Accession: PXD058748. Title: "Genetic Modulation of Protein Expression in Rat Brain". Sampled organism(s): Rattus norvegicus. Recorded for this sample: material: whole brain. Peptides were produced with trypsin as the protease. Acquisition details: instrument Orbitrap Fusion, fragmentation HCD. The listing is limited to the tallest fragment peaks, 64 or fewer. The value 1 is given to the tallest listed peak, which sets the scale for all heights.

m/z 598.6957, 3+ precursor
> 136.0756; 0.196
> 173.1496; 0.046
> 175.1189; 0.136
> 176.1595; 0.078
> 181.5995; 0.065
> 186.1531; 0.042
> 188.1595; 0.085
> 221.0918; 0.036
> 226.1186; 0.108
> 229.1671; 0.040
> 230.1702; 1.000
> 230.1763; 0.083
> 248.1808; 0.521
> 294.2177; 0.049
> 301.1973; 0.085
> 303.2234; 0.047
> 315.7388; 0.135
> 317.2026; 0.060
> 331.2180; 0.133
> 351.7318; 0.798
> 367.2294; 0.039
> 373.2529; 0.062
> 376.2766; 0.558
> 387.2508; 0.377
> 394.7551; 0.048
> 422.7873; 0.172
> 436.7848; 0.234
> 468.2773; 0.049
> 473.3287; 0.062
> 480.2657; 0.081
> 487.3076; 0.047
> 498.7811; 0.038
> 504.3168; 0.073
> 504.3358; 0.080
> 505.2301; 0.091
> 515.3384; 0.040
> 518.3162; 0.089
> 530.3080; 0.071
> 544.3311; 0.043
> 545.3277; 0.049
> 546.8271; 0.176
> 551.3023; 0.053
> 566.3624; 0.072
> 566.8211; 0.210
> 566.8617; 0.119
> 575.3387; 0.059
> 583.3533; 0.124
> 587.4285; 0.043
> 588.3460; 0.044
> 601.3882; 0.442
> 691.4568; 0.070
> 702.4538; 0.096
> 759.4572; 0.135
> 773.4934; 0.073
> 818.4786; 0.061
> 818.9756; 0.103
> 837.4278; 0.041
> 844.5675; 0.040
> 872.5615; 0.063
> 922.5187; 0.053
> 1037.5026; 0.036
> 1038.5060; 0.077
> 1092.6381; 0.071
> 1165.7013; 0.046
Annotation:
imm Y 136.0756
internal-YG 221.0918
internal-PQ 226.1186
whole tag 230.1702
b1^2+ 294.2177
y3^2+ 301.1973
b2^2+ 351.7318
y1 376.2766
b3^2+ 387.2508
b4^2+ 436.7848
y2-NH3 487.3076
y2 504.3358
b5^2+ 518.3162
b6^2+ 546.8271
b1 587.4285
b7-H2O^2+ 588.3460
y3 601.3882
b2 702.4538
y5 759.4572
b3 773.4934
a4 844.5675
b4 872.5615
y6 922.5187
b6 1092.6381
Top hit: (+229.16)-K(+229.16)DAVYGTPQK(+229.16) - 0.99
Molecular formula: C73[13C]12H139N16[15N]3O22
Theoretical neutral mass: 1793.0656 Da
Precursor error: -0.2 ppm
Backbone bonds with an ion: 9 of 9
Residues the ladder does not order: none